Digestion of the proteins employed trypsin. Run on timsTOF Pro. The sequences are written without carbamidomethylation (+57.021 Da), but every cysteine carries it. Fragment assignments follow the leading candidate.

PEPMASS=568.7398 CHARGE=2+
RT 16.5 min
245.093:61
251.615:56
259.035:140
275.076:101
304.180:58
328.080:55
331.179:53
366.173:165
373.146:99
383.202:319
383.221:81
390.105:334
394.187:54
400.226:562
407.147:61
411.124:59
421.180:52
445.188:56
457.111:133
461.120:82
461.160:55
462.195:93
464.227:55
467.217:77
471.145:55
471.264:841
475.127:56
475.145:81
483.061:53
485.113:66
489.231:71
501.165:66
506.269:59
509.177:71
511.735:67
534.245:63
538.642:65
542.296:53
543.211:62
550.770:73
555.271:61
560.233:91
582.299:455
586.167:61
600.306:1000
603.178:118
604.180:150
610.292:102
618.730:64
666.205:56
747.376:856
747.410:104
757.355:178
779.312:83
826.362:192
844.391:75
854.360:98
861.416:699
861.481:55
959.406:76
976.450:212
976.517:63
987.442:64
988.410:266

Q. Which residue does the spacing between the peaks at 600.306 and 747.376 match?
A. Difference 147.070, in line with phenylalanine (F) (residue mass 147.068).

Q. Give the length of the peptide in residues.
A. The peptide has 9 residues.

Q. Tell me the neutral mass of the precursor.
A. Multiplying (m/z − 1.00728) by 2 gives a neutral mass of 1135.465 Da.

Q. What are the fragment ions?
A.
400.23: y3 +PQR
471.26: y4 +A
600.31: y5 +E
747.38: y6 +F
861.42: y7 +N
976.45: y8 +D
390.11: b3 +CDN
383.20: y3-NH3
582.30: y5-H2O
844.39: y7-NH3
462.20: int. NFEA

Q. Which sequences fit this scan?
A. CDNFEAPQR
Posterior probability: 0.99

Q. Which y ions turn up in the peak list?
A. y3, y4, y5, y6, y7 and y8.